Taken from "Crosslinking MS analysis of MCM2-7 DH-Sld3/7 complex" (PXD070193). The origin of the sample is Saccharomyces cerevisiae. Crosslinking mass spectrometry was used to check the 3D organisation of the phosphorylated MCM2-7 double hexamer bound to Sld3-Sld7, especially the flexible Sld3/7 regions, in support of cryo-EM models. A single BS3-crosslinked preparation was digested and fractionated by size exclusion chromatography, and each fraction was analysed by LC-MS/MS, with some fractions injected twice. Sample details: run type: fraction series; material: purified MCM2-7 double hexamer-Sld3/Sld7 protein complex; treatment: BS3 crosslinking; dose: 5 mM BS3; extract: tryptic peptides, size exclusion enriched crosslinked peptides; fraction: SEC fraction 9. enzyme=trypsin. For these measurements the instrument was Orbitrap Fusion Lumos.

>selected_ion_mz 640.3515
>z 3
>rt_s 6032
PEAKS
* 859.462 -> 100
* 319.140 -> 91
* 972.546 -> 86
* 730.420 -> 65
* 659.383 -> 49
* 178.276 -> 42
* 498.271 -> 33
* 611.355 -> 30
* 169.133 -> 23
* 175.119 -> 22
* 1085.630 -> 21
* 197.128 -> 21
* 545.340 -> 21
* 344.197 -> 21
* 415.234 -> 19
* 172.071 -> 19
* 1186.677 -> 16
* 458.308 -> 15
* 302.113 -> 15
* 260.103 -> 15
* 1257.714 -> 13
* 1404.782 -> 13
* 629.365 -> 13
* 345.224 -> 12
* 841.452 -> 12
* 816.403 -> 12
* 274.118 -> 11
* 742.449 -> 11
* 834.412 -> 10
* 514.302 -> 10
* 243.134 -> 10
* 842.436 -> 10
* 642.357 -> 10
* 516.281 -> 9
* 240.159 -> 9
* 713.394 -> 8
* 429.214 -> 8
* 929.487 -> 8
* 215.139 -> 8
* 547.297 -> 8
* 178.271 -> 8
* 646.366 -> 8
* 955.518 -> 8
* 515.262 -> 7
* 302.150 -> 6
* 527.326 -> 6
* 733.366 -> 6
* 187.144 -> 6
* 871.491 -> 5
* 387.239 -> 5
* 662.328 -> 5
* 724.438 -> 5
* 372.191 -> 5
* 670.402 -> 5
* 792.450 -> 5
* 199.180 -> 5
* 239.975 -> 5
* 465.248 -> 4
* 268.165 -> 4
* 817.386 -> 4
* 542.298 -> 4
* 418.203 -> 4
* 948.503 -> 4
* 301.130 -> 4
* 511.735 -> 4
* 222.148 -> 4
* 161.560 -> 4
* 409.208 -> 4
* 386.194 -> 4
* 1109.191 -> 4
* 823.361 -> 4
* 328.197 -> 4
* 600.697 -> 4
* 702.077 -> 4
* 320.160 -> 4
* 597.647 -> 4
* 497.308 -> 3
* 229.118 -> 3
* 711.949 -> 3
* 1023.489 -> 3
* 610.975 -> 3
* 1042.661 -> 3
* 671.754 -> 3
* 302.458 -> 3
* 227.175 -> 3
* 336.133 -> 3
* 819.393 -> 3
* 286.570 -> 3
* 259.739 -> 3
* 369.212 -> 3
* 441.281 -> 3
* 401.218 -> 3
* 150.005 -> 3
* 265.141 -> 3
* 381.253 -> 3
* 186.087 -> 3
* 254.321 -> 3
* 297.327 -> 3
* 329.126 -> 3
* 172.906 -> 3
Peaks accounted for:
169.13,PV-CO internal
172.07,b2
175.12,y1
186.09,AN internal
187.14,TI-CO internal
197.13,PV internal
199.18,II-CO internal
215.14,TI internal
227.18,II internal
243.13,IE internal
301.13,b3-H2O
302.11,b3-NH3
302.15,GFP internal
319.14,b3
320.16,FAT internal
328.20,y2-NH3
344.20,FPV internal
345.22,y2
401.22,GFPV internal
415.23,PVFA internal
441.28,y3-NH3
458.31,y3
515.26,b5
516.28,PVFAT internal
527.33,y4-H2O
545.34,y4
629.37,y11++
642.36,y5-NH3
659.38,y5
662.33,b6
713.39,y6-NH3
730.42,y6
733.37,b7
792.45,y14-NH3++
816.40,b8-H2O
817.39,b8-NH3
834.41,b8
841.45,y7-H2O
842.44,y7-NH3
859.46,y7
929.49,b9-H2O
955.52,y8-NH3
972.55,y8
1085.63,y9
1186.68,y10
1257.71,y11
1404.78,y12
Suggested sequence: NGFPVFATIIEANSIK(ac)R
Assignment confidence: highly likely, 90%
Share of listed intensity explained: 71%; Backbone bonds with an ion: 14 of 16; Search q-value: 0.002; Protein match: DNA replication licensing factor MCM2 (MCM2, P29469); Neutral mass: 1918.033 Da; Residues the ladder does not order: N1-G2, P4-V5